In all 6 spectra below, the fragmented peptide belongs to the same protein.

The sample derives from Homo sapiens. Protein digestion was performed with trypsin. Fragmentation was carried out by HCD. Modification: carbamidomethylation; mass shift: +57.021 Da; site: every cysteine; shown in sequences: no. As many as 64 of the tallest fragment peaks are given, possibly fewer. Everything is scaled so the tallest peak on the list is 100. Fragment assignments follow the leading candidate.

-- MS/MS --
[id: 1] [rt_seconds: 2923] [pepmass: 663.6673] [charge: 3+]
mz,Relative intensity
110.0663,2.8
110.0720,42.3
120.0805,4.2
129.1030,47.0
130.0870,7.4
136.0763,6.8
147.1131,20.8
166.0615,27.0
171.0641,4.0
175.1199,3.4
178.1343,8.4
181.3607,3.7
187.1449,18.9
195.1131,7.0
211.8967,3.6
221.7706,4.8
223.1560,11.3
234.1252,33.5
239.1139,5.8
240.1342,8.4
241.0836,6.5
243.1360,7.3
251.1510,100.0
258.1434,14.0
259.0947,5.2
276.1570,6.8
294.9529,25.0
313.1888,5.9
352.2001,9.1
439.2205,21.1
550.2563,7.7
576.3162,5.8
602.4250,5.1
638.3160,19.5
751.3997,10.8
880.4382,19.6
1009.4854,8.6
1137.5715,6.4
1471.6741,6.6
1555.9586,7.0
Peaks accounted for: 147.1131 = y1 +K | 276.1570 = y2 +Q(deam) | 439.2205 = y3 +Y | 638.3160 = y5 +AQ | 751.3997 = y6 +L | 880.4382 = y7 +E | 1009.4854 = y8 +E | 1137.5715 = y9 +K | 251.1510 = b2 +LH | 352.2001 = b3 +T | 129.1030 = y1-H2O | 130.0870 = y1-NH3 | 258.1434 = y2-H2O | 550.2563 = y4-NH3 | 576.3162 = b5-H2O | 223.1560 = a2 | 239.1139 = HT internal | 241.0836 = EE-H2O internal | 243.1360 = LE internal | 259.0947 = EE internal | 313.1888 = LAQ internal | 110.0720 = imm(H) | 136.0763 = imm(Y)
Assignment: LHTLEEEKEELAQYQ(deam)K
How sure: firm

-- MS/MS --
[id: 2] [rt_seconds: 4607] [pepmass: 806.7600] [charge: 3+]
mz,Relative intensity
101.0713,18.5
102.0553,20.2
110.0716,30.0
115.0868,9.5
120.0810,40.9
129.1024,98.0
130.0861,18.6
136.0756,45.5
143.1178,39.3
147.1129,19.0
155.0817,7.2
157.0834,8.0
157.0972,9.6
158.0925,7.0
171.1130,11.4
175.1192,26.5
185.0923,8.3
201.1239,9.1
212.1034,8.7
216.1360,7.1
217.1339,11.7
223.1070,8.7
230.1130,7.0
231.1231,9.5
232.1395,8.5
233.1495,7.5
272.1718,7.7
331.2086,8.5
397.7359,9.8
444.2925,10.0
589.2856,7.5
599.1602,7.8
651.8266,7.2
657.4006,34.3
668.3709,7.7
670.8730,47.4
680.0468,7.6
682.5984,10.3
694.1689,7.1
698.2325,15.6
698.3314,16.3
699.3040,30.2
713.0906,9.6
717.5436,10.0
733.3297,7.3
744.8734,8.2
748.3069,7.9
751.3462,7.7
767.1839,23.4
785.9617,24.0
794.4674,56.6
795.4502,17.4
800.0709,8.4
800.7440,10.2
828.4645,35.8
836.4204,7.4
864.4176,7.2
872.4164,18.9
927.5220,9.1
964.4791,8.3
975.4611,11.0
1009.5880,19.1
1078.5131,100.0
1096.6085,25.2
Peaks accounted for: 175.1192 = y1 +R | 232.1395 = y2 +G | 331.2086 = y3 +V | 444.2925 = y4 +I | 657.4006 = y6 +NV | 794.4674 = y7 +H | 397.7359 = y7 2+ | 1009.5880 = y9 +SK | 1096.6085 = y10 +S | 670.8730 = y12 2+ +PF | 864.4176 = b7 | 1078.5131 = b9 +VD | 158.0925 = y1-NH3 | 733.3297 = b6-H2O | 872.4164 = b15-H2O 2+ | 223.1070 = a2 | 836.4204 = a7 | 800.7440 = p-H2O 3+ | 129.1024 = VG-CO internal | 157.0972 = VG internal | 212.1034 = QT-H2O internal | 216.1360 = SK internal | 230.1130 = QT internal | 101.0713 = imm(Q) | 110.0716 = imm(H) | 120.0810 = imm(F) | 136.0756 = imm(Y)
Assignment: SYRDQTIVDPFSSKHNVIVGR
How sure: firm

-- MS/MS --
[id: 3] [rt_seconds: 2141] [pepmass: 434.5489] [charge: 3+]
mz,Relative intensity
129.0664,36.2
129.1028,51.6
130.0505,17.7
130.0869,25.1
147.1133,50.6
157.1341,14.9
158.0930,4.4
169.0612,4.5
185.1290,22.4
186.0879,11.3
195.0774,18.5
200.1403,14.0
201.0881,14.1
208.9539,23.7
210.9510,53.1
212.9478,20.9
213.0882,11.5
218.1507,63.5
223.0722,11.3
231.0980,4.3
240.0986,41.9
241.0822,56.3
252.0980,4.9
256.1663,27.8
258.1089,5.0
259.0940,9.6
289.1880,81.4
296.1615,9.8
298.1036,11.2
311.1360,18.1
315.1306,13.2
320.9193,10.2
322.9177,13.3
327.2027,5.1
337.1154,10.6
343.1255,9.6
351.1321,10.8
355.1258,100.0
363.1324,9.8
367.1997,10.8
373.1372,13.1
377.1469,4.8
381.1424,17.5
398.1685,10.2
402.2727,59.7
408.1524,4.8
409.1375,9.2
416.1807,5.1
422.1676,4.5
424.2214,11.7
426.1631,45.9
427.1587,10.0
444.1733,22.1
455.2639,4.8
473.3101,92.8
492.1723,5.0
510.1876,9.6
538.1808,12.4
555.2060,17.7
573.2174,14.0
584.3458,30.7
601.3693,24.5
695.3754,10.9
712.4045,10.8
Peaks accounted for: 147.1133 = y1 +K | 218.1507 = y2 +A | 289.1880 = y3 +A | 402.2727 = y4 +L | 473.3101 = y5 +A | 601.3693 = y6 +Q | 259.0940 = b2 +EE | 373.1372 = b3 +N | 444.1733 = b4 +A | 573.2174 = b5 +E | 129.1028 = y1-H2O | 130.0869 = y1-NH3 | 200.1403 = y2-H2O | 584.3458 = y6-NH3 | 712.4045 = y7-NH3 | 241.0822 = b2-H2O | 355.1258 = b3-H2O | 426.1631 = b4-H2O | 555.2060 = b5-H2O | 231.0980 = a2 | 416.1807 = a4 | 157.1341 = AL-CO internal | 158.0930 = NA-CO internal | 185.1290 = AL internal | 186.0879 = NA internal | 201.0881 = AE internal | 240.0986 = EQ-H2O internal | 256.1663 = ALA internal | 258.1089 = EQ internal | 315.1306 = ENA internal | 327.2027 = ALAA internal
Assignment: EENAEQQALAAK
How sure: firm

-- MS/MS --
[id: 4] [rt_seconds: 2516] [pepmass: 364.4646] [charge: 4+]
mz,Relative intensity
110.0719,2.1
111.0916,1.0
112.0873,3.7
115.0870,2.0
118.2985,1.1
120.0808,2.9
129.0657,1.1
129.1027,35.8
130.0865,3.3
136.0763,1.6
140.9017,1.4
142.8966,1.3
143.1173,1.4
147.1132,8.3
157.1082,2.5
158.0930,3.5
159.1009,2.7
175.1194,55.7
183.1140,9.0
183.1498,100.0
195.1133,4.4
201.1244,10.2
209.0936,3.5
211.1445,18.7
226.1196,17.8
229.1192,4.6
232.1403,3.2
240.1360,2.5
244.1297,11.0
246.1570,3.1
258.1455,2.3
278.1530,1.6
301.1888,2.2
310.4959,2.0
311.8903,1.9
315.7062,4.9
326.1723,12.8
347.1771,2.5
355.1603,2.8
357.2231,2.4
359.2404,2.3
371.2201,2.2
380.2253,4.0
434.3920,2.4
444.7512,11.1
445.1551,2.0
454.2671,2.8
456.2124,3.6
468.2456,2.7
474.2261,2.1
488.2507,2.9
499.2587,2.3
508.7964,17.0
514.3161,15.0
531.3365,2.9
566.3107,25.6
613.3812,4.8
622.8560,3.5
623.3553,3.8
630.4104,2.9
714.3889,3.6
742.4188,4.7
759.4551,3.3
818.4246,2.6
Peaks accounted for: 175.1194 = y1 +R | 531.3365 = y4 +SLR | 630.4104 = y5 +V | 315.7062 = y5 2+ | 759.4551 = y6 +E | 380.2253 = y6 2+ | 444.7512 = y7 2+ +E | 508.7964 = y8 2+ +K | 566.3107 = y9 2+ +D | 622.8560 = y10 2+ +I | 211.1445 = b2 +LP | 157.1082 = y1-H2O | 158.0930 = y1-NH3 | 514.3161 = y4-NH3 | 613.3812 = y5-NH3 | 742.4188 = y6-NH3 | 371.2201 = y6-H2O 2+ | 183.1498 = a2 | 183.1140 = SL-H2O internal | 201.1244 = SL internal | 229.1192 = ID internal | 240.1360 = KE-H2O internal | 244.1297 = DK internal | 258.1455 = KE internal | 326.1723 = PID internal | 357.2231 = SLR internal | 454.2671 = PIDK internal | 112.0873 = imm(R-NH3) | 623.3553 = y10 2+ M+1
Assignment: LPIDKEEVSLRR
How sure: firm

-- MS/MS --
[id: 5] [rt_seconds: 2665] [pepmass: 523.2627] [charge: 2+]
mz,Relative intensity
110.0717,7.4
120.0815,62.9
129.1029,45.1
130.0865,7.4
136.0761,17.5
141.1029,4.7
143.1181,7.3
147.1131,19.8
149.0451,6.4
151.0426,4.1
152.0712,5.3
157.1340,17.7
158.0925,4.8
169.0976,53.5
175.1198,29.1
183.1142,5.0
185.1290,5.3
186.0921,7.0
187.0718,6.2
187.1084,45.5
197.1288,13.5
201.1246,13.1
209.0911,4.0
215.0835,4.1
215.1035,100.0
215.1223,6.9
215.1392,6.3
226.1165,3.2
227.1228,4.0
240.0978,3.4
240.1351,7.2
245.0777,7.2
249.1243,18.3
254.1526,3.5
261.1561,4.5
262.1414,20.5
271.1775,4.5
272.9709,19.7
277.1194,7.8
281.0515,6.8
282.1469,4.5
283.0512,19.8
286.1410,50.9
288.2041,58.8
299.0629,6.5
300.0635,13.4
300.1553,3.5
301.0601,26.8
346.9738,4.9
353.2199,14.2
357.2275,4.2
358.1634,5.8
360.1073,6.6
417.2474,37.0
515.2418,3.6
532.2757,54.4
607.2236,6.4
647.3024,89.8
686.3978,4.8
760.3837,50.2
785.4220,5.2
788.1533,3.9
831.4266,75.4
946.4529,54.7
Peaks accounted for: 175.1198 = y1 +R | 288.2041 = y2 +I | 417.2474 = y3 +E | 532.2757 = y4 +D | 647.3024 = y5 +N(deam) | 760.3837 = y6 +L | 831.4266 = y7 +A | 946.4529 = y8 +D | 215.1035 = b2 +VD | 286.1410 = b3 +A | 158.0925 = y1-NH3 | 271.1775 = y2-NH3 | 187.1084 = a2 | 157.1340 = AL-CO internal | 185.1290 = AL internal | 187.0718 = DA internal | 245.0777 = DE internal | 300.1553 = DAL internal | 358.1634 = DEI internal | 360.1073 = N(deam)DE internal
Assignment: VDALN(deam)DEIR
How sure: firm

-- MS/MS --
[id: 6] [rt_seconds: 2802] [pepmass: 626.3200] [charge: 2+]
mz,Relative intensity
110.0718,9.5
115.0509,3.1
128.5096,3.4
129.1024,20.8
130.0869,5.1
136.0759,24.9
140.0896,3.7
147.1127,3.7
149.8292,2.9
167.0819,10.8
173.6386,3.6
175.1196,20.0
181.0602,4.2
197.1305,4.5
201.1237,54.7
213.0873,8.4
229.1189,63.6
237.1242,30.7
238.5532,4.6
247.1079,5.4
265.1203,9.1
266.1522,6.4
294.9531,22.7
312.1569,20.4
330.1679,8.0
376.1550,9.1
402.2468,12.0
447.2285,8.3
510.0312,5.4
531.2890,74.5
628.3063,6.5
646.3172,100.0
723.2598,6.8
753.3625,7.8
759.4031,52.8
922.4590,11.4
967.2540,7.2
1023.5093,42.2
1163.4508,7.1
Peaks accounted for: 175.1196 = y1 +R | 402.2468 = y3 +NL | 531.2890 = y4 +E | 646.3172 = y5 +N(deam) | 759.4031 = y6 +L | 922.4590 = y7 +Y | 1023.5093 = y8 +T | 229.1189 = b2 +VE | 330.1679 = b3 +T | 628.3063 = y5-H2O | 312.1569 = b3-H2O | 201.1237 = a2 | 237.1242 = TY-CO internal | 247.1079 = TY-H2O internal | 265.1203 = TY internal | 136.0759 = imm(Y)
Assignment: VETYLN(deam)ENLR
How sure: good

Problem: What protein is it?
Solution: Structural maintenance of chromosomes protein 3 (SMC3, Q9UQE7).

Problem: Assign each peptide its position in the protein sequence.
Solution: SYRDQTIVDPFSSKHNVIVGR (13-33), LPIDKEEVSLRR (89-100), LHTLEEEKEELAQYQK (200-215), EENAEQQALAAK (475-486), VDALNDEIR (797-805), VETYLNENLR (828-837).

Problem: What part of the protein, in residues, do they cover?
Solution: Sequence coverage is 7% (80 of 1217 residues).